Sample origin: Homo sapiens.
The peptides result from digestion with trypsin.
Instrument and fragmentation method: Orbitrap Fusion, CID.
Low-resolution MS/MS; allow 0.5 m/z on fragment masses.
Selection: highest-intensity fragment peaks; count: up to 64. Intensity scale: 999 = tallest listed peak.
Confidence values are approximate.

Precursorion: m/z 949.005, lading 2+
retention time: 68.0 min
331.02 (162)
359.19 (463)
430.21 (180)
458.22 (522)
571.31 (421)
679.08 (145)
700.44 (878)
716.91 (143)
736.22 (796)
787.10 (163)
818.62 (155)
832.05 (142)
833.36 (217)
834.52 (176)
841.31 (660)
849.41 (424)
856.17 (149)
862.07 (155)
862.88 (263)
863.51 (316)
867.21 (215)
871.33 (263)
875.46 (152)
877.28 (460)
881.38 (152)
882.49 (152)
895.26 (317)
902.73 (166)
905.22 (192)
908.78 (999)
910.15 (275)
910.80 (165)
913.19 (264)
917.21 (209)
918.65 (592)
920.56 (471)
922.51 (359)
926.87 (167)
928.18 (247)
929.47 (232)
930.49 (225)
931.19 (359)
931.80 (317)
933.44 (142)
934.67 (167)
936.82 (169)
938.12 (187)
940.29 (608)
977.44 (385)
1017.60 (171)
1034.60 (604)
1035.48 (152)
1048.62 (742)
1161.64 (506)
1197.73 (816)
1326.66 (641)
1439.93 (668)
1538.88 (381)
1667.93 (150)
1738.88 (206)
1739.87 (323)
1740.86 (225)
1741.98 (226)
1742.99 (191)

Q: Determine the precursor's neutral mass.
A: Computed: 1895.995 Da. Method: (m/z − 1.00728) × 2.

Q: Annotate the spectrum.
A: y6 736.22; y7 849.41; y8 920.56; y9 1034.60; y10 1197.73; y11 1326.66; y12 1439.93; y13 1538.88; b1 359.19; b2 458.22; b3 571.31; b4 700.44; b5 863.51; b6 977.44; b7 1048.62; b8 1161.64; b13++ 862.07; y9-NH3 1017.60; a2 430.21; parent-H2O++ 940.29; y9 isotope 1035.48

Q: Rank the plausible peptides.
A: [+229.1629]-EVLEYNAIGGK[+42.0106]YNR
How sure: 99%

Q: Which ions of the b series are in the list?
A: b1, b2, b3, b4, b5, b6, b7, b8 and b13.

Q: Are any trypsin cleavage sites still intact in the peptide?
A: Count: 0.

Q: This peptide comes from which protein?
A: Farnesyl pyrophosphate synthase (FDPS, P14324), residues 113 to 126.

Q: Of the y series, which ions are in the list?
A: y6, y7, y8, y9, y10, y11, y12 and y13.